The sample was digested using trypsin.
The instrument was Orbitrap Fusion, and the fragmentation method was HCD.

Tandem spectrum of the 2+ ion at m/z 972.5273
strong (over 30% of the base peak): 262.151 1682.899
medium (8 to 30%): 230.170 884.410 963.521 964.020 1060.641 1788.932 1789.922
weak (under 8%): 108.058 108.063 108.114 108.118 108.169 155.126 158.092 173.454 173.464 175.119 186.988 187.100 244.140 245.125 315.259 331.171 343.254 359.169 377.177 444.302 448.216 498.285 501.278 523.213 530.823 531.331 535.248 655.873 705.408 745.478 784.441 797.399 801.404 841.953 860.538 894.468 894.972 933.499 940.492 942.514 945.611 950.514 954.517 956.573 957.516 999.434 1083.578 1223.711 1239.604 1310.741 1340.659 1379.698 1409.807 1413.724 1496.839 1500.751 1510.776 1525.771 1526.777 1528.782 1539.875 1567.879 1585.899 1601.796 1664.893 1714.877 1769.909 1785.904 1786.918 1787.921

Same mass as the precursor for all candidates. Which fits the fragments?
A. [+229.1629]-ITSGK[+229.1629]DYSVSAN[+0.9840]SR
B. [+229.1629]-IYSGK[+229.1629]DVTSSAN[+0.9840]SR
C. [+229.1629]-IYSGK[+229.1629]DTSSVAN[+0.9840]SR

Answer: A
Matched b and y ions by option: 26 for A, 16 for B and 16 for C.

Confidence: almost certain
Explained peaks: 262.151 -> y2 | 1682.899 -> b12 | 1060.641 -> b6 | 964.020 -> p-NH3(2+) | 884.410 -> y8 | 963.521 -> p-H2O(2+) | 230.170 -> cleaved tag | 175.119 -> y1 | 377.177 -> y3 | 343.254 -> b1 | 1601.796 -> y13 | 841.953 -> b12(2+) | 315.259 -> a1 | 1409.807 -> b9 | 1567.879 -> b11 | 444.302 -> b2 | 1310.741 -> b8 | 945.611 -> b5 | 531.331 -> b3 | 1496.839 -> b10 | 1664.893 -> b12-H2O | 245.125 -> y2-NH3 | 359.169 -> y3-H2O | 448.216 -> y4 | 1223.711 -> b7 | 801.404 -> y13(2+) | 1413.724 -> y11 | 535.248 -> y5 | 1500.751 -> y12 | 158.092 -> y1-NH3 | 655.873 -> b8(2+) | 784.441 -> b11(2+) | 244.140 -> y2-H2O | 1539.875 -> a11 | 705.408 -> b9(2+) | 999.434 -> y9